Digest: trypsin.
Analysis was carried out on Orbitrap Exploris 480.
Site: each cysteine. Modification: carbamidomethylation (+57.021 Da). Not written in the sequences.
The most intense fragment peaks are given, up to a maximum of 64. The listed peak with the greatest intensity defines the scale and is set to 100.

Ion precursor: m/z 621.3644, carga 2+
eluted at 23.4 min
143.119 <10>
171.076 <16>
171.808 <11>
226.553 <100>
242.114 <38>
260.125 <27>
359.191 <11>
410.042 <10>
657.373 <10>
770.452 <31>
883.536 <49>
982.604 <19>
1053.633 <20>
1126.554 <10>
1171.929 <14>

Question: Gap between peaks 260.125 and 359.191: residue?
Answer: gap=99.066; residue=valine (V); residue mass=99.068

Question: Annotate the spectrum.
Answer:
* 657.373 = y5
* 770.452 = y6 +L
* 883.536 = y7 +I
* 982.604 = y8 +V
* 1053.633 = y9 +A
* 260.125 = b3 +STA
* 359.191 = b4 +V
* 171.076 = b2-H2O
* 242.114 = b3-H2O

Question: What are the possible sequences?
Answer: STAVILRPEQK
Confidence: confident